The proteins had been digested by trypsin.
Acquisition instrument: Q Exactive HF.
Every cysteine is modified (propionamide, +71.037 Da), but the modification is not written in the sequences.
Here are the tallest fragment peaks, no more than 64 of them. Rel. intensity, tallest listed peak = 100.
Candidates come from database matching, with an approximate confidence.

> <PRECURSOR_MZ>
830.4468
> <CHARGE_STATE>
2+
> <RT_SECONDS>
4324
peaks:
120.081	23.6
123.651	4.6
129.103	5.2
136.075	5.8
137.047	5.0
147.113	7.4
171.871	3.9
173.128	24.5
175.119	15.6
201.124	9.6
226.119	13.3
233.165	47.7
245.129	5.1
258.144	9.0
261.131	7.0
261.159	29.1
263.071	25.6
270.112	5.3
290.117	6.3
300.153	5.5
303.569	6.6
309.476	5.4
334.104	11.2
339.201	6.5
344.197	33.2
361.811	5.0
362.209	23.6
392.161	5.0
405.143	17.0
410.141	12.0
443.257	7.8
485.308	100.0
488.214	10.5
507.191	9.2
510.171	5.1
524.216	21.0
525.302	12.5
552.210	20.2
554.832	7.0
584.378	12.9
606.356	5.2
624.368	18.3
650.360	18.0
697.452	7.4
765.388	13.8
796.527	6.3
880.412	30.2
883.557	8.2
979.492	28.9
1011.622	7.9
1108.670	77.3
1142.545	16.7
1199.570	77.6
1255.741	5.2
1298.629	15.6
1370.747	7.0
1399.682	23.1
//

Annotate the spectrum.
y(1) +K = 147.113, y(4) +PQL = 485.308, y(5) +V = 584.378, y(6) +I = 697.452, y(7) +V = 796.527, y(8) +S = 883.557, y(10) +GA = 1011.622, y(11) +P = 1108.670, y(11) 2+ = 554.832, y(12) +F = 1255.741, y(13) +D = 1370.747, b(3) +AAM(+15.99) = 290.117, b(4) +D = 405.143, b(5) +F = 552.210, y(1)-H2O = 129.103, b(3)-CH4SO = 226.119, b(5)-CH4SO = 488.214, a(5) = 524.216, internal ASV = 258.144, internal AM(+15.99)D = 334.104, internal PQL = 339.201, internal M(+15.99)DFP = 507.191, internal PGASVI = 525.302, Imm-F = 120.081

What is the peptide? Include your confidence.
AAM(+15.99)DFPGASVIVPQLK (prob. 90%)
Probable second peptide in the scan: FITVGYVDDTQFVR [z=2] - y(1) = 175.119, b(2) = 261.159, b(3) = 362.209, y(5) = 650.360, y(6) = 765.388, y(7) = 880.412, y(9) = 1142.545, y(10) = 1199.570, y(11) = 1298.629, y(12) = 1399.682